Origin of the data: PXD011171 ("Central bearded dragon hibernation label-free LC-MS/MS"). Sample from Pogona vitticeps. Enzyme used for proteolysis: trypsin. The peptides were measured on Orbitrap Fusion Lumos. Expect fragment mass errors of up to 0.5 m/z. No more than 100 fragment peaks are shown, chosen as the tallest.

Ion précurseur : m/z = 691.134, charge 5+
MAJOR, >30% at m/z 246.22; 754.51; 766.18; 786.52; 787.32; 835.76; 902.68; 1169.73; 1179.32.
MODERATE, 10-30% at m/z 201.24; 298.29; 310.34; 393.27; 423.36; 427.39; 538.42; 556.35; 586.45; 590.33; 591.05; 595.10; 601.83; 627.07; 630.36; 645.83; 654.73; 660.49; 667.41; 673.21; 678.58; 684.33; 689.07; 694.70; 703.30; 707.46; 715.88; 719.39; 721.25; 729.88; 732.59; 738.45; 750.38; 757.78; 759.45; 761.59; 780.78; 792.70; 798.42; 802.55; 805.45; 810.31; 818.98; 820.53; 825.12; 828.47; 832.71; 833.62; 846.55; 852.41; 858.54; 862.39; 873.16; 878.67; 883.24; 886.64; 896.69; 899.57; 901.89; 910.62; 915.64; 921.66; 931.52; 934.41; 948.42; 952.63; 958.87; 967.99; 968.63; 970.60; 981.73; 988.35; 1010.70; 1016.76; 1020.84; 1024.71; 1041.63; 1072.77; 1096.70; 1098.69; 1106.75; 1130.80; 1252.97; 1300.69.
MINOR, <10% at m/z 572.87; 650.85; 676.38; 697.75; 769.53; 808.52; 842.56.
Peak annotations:
- 310.34: y2+
- 423.36: y3+
- 538.42: y4+
- 786.52: y6+
- 899.57: y7+
- 970.60: y8+
- 1098.69: y9+
- 1169.73: y10+
- 1300.69: y11+
- 833.62: y14++
- 1016.76: y17++
- 1130.80: y19++
- 754.51: y19+++
- 1179.32: y20++
- 1252.97: y21++
- 835.76: y21+++
- 246.22: b2+
- 393.27: b3+
- 948.42: b8+
- 667.41: y5-H2O+
- 952.63: y8-H2O+
Interpretation: MNFPAEEEFPDLTKHNNHMAKALTFDIYK
ID confidence: 0.99
Mods: none
Chemical formula: C156H231N39O46S2
Calculated monoisotopic mass: 3450.6377 Da
Backbone bonds with an ion: 16 of 28
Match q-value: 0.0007
Source protein: Creatine kinase M-type (CKM, A0A6J0T6F6)
Protein's organism: Pogona vitticeps
Neutral mass: 3450.634 Da